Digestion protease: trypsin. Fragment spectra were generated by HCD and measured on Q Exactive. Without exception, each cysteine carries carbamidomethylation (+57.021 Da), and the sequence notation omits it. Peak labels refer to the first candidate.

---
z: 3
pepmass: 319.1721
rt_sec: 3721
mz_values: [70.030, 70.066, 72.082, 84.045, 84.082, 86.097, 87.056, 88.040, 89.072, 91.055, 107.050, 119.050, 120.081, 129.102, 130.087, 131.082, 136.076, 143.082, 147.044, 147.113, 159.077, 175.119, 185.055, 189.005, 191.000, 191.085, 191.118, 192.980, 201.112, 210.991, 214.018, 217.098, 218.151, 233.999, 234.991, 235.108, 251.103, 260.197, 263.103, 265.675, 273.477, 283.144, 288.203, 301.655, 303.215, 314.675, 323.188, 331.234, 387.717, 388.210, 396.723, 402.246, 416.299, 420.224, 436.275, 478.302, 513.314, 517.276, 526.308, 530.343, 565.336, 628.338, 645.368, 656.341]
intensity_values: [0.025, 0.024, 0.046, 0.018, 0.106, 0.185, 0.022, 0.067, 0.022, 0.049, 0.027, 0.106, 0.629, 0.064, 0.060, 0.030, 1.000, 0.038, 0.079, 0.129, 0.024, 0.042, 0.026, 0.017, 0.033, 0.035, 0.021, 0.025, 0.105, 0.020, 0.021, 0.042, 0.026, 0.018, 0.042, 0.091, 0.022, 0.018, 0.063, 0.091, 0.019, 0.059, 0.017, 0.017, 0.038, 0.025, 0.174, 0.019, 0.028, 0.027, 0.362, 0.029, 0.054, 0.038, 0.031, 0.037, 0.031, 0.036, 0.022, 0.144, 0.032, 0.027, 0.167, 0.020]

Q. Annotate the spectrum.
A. 136.076 (imm. Y), 120.081 (imm. F), 396.723 (y6^2), 86.097 (imm. L/I), 323.188 (y5^2), 645.368 (y5), 530.343 (y4), 147.113 (y1), 84.082 (imm. K-17), 265.675 (y4^2), 235.108 (internal FD-28), 88.040 (imm. D), 129.102 (y1-18), 263.103 (internal FD), 130.087 (y1-17), 283.144 (a2), 416.299 (y3), 303.215 (y2), 513.314 (y4-17), 387.717 (y6-18^2), 628.338 (y5-17), 388.210 (y6-17^2), 314.675 (y5-17^2), 87.056 (imm. N)

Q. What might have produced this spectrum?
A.
1. YFDNIRK (confidence 99%)